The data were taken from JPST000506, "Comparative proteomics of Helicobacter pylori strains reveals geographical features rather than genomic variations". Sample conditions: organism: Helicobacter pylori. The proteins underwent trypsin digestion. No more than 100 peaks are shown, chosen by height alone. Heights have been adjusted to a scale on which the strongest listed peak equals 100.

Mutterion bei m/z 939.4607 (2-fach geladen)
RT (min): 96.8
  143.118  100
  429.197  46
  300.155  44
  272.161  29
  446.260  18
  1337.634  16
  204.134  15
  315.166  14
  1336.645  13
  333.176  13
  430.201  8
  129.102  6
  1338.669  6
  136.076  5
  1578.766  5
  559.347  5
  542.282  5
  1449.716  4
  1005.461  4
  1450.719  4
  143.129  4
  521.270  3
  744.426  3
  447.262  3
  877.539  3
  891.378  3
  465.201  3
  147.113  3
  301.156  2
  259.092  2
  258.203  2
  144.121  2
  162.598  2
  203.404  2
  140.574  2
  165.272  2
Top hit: (cam)-IEELGENYENAIIEGK - weak; else IE(cam)ELGENYENAIIEGK - very weak
Precursor neutral mass: 1876.907 Da
Ions assigned (best match):
* 147.113 = y1
* 204.134 = y2
* 333.176 = y3
* 446.260 = y4
* 559.347 = y5
* 744.426 = y7
* 1336.645 = y12
* 1449.716 = y13
* 1578.766 = y14
* 300.155 = b2
* 429.197 = b3
* 542.282 = b4
* 1005.461 = b8
* 129.102 = y1-H2O
* 315.166 = y3-H2O
* 143.118 = a1
* 272.161 = a2
* 259.092 = internal EE
* 136.076 = immonium Y
* 144.121 = a1 isotope
* 301.156 = b2 isotope
* 430.201 = b3 isotope
* 447.262 = y4 isotope
* 1450.719 = y13 isotope